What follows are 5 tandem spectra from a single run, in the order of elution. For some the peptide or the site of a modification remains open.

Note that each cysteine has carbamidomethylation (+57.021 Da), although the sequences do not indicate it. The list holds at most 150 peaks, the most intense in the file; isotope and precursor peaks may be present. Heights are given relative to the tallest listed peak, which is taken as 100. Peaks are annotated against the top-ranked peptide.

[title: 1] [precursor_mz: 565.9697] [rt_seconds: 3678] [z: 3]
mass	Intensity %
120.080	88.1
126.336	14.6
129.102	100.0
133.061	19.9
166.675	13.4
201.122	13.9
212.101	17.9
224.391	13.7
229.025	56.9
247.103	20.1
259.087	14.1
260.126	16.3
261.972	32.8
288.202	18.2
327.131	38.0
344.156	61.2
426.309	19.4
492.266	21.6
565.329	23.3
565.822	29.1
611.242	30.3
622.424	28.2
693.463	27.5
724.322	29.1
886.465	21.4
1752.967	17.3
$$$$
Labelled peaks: 133.061 = y1, 247.103 = y2, 344.156 = y3, 426.309 = b4, 622.424 = b6, 693.463 = b7, 327.131 = y3-NH3
Proposed peptide: KLIAPVAEEEATVPNN isolated at M+1 (confidence 90%)

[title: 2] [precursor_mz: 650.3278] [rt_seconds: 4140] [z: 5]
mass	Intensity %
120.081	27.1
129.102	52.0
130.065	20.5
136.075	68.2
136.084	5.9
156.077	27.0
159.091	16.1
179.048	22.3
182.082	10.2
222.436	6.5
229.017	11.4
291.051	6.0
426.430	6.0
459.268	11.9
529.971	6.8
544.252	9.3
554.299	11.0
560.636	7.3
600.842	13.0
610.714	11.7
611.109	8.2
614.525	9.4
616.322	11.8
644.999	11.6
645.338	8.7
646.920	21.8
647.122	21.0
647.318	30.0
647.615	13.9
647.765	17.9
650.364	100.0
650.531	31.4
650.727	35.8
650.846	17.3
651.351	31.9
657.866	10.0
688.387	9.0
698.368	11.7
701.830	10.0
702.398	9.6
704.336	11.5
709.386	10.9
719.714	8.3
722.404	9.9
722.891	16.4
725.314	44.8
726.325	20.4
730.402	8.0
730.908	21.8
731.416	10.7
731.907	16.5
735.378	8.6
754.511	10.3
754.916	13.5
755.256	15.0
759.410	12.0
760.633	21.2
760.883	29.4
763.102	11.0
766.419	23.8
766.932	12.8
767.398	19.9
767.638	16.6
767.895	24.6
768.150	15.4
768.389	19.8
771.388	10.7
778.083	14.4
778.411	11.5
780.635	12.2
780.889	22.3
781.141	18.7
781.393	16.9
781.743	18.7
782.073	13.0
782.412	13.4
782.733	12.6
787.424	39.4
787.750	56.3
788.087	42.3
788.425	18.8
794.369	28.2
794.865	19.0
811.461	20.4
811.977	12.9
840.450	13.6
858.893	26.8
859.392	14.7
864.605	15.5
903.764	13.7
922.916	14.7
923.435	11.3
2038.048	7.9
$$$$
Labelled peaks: 182.082 = y1, 725.314 = y7, 701.830 = y13++, 794.369 = y15++, 858.893 = y16++, 922.916 = y18++, 702.398 = b12++, 730.908 = b13++, 766.419 = b14++, 554.299 = b15+++, 787.424 = b22+++, 600.842 = b11-NH3++, 722.404 = b13-NH3++, 646.920 = precursor-NH3^5, 120.081 = imm. F, 136.075 = imm. Y, 159.091 = imm. W, 647.122 = precursor-NH3^5 isotope, 647.318 = precursor-NH3^5 2nd isotope, 731.416 = b13++ isotope, 794.865 = y15++ isotope, 859.392 = y16++ isotope
Proposed peptide: KGRGLSLSR[Dimethyl]FSWGAEGQRPGFGYGGRASDY (confidence 20%); else KGR[Dimethyl]GLSLSRFSWGAEGQRPGFGYGGRASDY (confidence 15%)

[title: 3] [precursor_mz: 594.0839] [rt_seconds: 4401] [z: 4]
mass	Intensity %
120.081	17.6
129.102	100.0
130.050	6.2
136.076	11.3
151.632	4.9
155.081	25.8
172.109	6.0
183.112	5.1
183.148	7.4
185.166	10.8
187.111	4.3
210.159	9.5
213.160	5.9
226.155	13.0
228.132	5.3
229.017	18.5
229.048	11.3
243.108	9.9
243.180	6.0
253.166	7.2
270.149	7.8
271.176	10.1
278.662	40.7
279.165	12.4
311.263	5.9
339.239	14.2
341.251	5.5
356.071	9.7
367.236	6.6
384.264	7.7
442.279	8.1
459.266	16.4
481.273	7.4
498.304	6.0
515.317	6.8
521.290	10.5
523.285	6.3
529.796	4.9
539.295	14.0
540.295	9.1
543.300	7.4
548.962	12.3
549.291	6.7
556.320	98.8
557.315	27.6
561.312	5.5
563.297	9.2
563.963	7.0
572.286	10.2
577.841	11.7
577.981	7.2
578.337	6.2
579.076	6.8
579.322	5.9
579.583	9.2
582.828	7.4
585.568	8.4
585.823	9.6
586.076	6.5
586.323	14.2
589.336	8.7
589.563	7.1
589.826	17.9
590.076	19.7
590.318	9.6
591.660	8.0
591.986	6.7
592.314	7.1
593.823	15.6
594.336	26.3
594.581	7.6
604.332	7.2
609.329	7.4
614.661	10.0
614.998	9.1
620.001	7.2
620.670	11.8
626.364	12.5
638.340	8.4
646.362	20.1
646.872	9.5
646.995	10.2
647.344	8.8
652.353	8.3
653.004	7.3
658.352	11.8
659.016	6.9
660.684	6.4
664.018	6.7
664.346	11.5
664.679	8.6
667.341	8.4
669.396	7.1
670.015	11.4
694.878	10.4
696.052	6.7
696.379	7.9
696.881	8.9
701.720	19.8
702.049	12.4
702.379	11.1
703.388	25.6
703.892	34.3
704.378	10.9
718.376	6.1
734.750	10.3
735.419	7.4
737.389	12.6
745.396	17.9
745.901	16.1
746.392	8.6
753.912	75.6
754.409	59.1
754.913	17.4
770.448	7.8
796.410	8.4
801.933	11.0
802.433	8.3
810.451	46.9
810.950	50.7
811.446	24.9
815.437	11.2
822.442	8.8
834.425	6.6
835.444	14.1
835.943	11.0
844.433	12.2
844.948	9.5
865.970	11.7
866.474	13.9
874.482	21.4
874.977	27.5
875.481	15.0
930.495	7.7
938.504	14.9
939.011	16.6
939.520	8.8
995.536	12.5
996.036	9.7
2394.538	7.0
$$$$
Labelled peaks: 459.266 = y4, 556.320 = y5, 278.662 = y5++, 669.396 = y6, 770.448 = y7, 521.290 = y9++, 577.841 = y10++, 646.362 = y11++, 703.388 = y12++, 753.912 = y13++, 810.451 = y14++, 874.482 = y15++, 938.504 = y16++, 995.536 = y17++, 664.018 = y17+++, 701.720 = y18+++, 734.750 = y19+++, 172.109 = b1, 271.176 = b2, 384.264 = b3, 498.304 = b4, 626.364 = b5, 539.295 = y5-NH3, 270.149 = y5-NH3++, 694.878 = y12-NH3++, 745.396 = y13-NH3++, 801.933 = y14-NH3++, 865.970 = y15-NH3++, 253.166 = b2-H2O, 367.236 = b3-NH3, 481.273 = b4-NH3, 609.329 = b5-NH3, 737.389 = b6-NH3, 658.352 = b11-NH3++, 844.433 = b14-NH3++, 243.180 = a2, 589.826 = precursor-NH3++++, 155.081 = internal PG, 185.166 = internal VL-CO, 213.160 = internal VL, 243.108 = internal NQ, 279.165 = y5++ isotope, 540.295 = y5-NH3 isotope, 578.337 = y10++ isotope, 590.076 = precursor-NH3++++ isotope, 664.346 = y17+++ isotope, 664.679 = y17+++ 2nd isotope, 702.049 = y18+++ isotope, 702.379 = y18+++ 2nd isotope, 703.892 = y12++ isotope, 745.901 = y13-NH3++ isotope, 754.409 = y13++ isotope, 754.913 = y13++ 2nd isotope, 802.433 = y14-NH3++ isotope, 810.950 = y14++ isotope, 811.446 = y14++ 2nd isotope, 866.474 = y15-NH3++ isotope, 874.977 = y15++ isotope, 875.481 = y15++ 2nd isotope, 939.011 = y16++ isotope, 939.520 = y16++ 2nd isotope, 996.036 = y17++ isotope
Proposed peptide: [Carbamyl]-KVLNQQLTNHIRDTLPGLRN (confidence 65%); else K[Carbamyl]VLNQQLTNHIRDTLPGLRN (confidence 5%)

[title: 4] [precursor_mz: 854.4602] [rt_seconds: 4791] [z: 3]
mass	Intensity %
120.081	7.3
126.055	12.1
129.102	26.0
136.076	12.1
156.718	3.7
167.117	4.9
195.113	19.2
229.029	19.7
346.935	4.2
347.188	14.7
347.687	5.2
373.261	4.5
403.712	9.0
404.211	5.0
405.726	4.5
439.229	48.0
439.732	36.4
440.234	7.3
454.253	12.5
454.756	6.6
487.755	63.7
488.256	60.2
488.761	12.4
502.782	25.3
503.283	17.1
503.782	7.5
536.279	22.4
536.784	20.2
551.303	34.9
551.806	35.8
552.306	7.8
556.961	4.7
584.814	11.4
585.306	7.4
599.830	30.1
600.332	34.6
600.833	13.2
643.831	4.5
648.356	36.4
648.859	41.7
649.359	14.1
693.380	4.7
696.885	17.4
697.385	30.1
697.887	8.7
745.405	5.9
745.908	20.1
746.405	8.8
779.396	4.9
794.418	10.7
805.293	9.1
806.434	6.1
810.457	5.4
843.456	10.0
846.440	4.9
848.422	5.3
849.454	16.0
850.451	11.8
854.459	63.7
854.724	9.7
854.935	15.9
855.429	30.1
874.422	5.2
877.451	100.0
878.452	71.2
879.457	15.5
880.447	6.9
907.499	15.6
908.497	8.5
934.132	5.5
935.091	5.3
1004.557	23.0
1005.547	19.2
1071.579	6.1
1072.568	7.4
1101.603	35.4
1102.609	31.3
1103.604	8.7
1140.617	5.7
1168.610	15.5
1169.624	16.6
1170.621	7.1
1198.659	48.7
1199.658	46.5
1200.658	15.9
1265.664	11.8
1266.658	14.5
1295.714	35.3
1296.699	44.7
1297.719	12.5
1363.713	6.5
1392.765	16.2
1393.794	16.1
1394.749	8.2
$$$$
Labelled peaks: none
Proposed peptide: no peptide assigned

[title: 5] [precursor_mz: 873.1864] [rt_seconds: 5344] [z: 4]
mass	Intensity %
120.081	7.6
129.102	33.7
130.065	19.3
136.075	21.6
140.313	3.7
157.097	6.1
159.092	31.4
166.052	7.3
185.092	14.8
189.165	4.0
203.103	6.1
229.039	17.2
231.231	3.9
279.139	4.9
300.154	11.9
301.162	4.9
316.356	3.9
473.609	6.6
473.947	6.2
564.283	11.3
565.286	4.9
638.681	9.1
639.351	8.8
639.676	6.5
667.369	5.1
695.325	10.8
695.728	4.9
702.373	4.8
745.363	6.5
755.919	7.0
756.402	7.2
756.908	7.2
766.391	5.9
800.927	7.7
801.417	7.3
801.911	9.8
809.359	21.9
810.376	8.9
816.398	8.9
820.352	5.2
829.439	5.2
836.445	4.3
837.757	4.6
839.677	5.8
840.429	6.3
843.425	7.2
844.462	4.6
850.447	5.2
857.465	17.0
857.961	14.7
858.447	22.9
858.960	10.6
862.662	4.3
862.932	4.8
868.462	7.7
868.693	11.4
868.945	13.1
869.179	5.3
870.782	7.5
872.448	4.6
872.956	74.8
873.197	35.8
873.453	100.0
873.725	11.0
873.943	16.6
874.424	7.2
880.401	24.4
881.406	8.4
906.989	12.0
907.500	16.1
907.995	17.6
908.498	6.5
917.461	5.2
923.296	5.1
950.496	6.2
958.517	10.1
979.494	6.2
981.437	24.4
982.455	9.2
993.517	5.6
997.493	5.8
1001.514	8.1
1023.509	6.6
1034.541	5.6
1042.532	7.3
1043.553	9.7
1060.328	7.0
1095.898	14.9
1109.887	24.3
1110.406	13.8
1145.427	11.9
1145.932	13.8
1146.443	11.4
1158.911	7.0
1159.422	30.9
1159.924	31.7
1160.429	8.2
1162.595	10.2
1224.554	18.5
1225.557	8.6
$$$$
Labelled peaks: 166.052 = y1, 279.139 = y2, 564.283 = y4, 695.325 = y5, 809.359 = y6, 880.401 = y7, 981.437 = y8, 1224.554 = y10, 800.927 = b14++, 857.465 = b15++, 906.989 = b16++, 638.681 = b17+++, 745.363 = y6-CH4SO, 1042.532 = b19-H2O++, 868.693 = precursor-NH3++++, 136.075 = imm. Y, 159.092 = imm. W, 565.286 = y4 isotope, 857.961 = b15++ isotope, 868.945 = precursor-NH3++++ isotope, 881.406 = y7 isotope, 1225.557 = y10 isotope
Proposed peptide: KVVVSNRLVTSPCCIVTSTYGWTANMERIM[Oxidation] isolated at M+1 (confidence 85%)

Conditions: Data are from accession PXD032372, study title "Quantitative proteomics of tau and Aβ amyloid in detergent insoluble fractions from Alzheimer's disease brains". Taxon: Homo sapiens. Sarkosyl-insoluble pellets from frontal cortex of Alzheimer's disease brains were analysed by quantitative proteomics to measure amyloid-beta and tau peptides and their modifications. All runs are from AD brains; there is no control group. The sample: material: frontal cortex; clinical group: Alzheimer's disease. The digesting enzyme was Lys-N. Fragmentation was carried out by HCD, with Orbitrap Eclipse as the instrument.